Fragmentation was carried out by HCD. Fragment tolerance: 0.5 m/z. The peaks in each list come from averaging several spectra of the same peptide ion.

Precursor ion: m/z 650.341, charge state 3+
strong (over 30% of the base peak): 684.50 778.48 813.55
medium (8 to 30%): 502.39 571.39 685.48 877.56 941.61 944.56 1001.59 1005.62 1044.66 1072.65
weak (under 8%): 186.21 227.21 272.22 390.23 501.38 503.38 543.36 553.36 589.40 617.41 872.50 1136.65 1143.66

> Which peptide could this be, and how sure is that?
TRAELLEMGAVEM[+15.9949]LIEK (confidence 99%)

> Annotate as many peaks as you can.
502.39	y4
778.48	y6
877.56	y7
1005.62	y9
1136.65	y10
571.39	b5
684.50	b6
813.55	b7
944.56	b8
1001.59	b9
501.38	b9++
1072.65	b10
553.36	b5-H2O
543.36	a5
1044.66	a10
1143.66	a11
685.48	b6 isotope

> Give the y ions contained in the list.
y4, y6, y7, y9 and y10.

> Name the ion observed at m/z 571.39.
m/z 571.39 is assigned as b5, that is, the first 5 residues (TRAEL), charge 1+.